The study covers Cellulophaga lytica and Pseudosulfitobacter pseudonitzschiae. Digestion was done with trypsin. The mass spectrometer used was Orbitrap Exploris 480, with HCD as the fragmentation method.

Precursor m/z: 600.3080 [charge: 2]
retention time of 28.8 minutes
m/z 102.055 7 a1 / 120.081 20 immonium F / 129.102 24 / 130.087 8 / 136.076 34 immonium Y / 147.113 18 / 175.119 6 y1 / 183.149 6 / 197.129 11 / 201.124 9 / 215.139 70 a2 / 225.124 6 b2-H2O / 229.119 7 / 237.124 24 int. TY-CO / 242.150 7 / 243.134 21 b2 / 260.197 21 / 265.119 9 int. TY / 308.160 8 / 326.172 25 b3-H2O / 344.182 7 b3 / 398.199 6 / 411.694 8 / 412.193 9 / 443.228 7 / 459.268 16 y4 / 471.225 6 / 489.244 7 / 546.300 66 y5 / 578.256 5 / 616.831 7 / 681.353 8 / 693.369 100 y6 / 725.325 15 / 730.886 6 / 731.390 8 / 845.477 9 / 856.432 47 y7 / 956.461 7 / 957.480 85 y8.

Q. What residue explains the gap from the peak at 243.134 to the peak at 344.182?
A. The observed gap, 101.048, agrees with the residue mass of threonine (T), 101.048.

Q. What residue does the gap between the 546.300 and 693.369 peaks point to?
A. Spacing 147.069 -> phenylalanine (F), residue mass 147.068.

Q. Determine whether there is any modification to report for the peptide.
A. No, none.

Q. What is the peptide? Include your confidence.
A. EITYFSGNLR (99%)

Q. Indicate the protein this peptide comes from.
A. Hydroxymethylbilane synthase (Celly_1548, F0R9P0, Cellulophaga lytica), residues 420 to 429.

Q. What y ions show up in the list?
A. y1, y4, y5, y6, y7 and y8.